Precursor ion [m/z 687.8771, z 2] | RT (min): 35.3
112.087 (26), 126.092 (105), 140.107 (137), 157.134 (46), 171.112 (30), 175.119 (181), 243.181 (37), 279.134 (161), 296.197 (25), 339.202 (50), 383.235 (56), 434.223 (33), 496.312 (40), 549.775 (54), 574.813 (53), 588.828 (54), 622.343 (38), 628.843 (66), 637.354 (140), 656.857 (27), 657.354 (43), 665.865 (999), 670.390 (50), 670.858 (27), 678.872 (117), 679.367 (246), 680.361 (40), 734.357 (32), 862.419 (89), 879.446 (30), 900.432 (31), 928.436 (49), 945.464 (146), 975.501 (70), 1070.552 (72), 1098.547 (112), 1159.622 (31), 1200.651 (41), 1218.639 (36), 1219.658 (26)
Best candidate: TPK(+56.03)IQEQYRR (prob. 90%)
Mods: propionylation on K3; Formula: C60H99N19O18; Theoretical neutral mass: 1373.7415 Da; Precursor error: -1.4 ppm; Share of listed intensity explained: 35%; Bonds covered: 6 of 9; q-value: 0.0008; Observed mass: 1373.740 Da; Order not fixed by the main ion series: Q5-E6, Q7-R9
Assigned peaks: imm R-NH3 = 112.09 | a2 = 171.11 | y1 = 175.12 | b3 = 383.24 | b4 = 496.31 | y8++ = 588.83 | y4 = 622.34 | y9-NH3++ = 628.84 | y9++ = 637.35 | precursor-H2O++ = 678.87 | precursor-NH3++ = 679.37 | y5-NH3 = 734.36 | y6-NH3 = 862.42 | y6 = 879.45 | y7-NH3 = 975.50 | y8-NH3 = 1159.62 | b9 = 1200.65

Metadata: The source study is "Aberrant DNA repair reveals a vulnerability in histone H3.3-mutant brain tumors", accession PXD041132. Sample organism: Homo sapiens. Sample conditions: strain: U2OS; material: cells (histone gel bands from total extract). Enzyme: trypsin. Fragmentation by HCD; spectra measured on Q Exactive HF.